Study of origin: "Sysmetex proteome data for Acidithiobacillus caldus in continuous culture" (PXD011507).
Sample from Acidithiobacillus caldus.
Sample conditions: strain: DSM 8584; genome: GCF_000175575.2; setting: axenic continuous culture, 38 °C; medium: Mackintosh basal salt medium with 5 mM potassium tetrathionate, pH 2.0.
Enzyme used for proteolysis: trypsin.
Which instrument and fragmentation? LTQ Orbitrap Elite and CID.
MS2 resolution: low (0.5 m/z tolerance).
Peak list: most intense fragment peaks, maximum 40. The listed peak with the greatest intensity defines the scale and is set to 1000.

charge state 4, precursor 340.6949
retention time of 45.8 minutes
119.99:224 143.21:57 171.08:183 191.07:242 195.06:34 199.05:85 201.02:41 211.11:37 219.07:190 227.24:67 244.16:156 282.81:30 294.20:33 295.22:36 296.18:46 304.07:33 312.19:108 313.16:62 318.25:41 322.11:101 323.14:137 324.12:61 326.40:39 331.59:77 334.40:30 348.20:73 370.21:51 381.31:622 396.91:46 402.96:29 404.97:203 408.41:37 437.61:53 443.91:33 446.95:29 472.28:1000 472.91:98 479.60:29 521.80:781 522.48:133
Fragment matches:
y4(2+) 244.16
y6(2+) 370.21
y7(2+) 443.91
y8(2+) 472.28
y9(2+) 521.80
y10(3+) 381.31
y11(3+) 404.97
b2 219.07
b3 318.25
b9(2+) 472.91
a2 191.07
imm. F 119.99
Proposed peptide: FAVVGFHDALRK (very strong, 99%)
Formula: C64H98N18O15
Theoretical neutral mass: 1358.7459 Da
Precursor mass error: +3.4 ppm
Cleavages seen: 8 of 11
Observed mass: 1358.750 Da
Residues the ladder does not order: H7-D8, L10-K12